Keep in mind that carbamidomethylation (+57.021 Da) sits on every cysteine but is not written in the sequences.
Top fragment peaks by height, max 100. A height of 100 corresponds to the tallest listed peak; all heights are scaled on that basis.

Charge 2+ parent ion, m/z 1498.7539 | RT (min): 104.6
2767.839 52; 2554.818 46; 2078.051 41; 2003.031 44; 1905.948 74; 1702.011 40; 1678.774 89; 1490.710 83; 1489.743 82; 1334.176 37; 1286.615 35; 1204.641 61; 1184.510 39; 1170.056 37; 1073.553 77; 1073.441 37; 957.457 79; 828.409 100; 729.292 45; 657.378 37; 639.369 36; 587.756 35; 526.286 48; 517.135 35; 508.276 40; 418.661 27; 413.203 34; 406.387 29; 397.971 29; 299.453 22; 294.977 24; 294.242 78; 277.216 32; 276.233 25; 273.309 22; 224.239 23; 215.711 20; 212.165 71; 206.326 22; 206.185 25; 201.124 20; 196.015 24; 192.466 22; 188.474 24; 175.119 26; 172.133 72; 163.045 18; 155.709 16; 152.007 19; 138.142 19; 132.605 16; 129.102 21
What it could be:
- DLTTLLFDTALLTSGFTLDEPSNFAHR via the M+1 peak	0.90
PTMs: none | Chemical formula: C135H207N33O44 | Theoretical neutral mass: 2994.4975 Da | Bonds covered: 8 of 26 | Source protein: Heat shock protein 90 homolog (HSP90, P46598) | Protein positions: 638-664 | Residues the ladder does not order: D1-L6, F7-L11, T13-S14, G15-F16, T17-D19, P21-H26
Identified fragments:
| m/z | ion |
|---|---|
| 175.12 | y1 |
| 828.41 | y7 |
| 957.46 | y8 |
| 1286.62 | y11 |
| 1490.71 | y13 |
| 1678.77 | y15 |
| 1170.06 | y21++ |
| 657.38 | b6 |
| 1204.64 | b11 |
| 413.20 | b4-H2O |
| 526.29 | b5-H2O |
| 639.37 | b6-H2O |
| 1073.55 | b10-H2O |
| 201.12 | a2 |
| 1489.74 | parent-NH3++ |

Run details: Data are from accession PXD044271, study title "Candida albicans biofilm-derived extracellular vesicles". This sample is of Candida albicans origin. The sample: strain: SC5314; material: biofilm-derived extracellular vesicles; medium: RPMI 1640 with HEPES; time: 48 h biofilm growth. Enzyme: trypsin. Spectra from Q Exactive HF.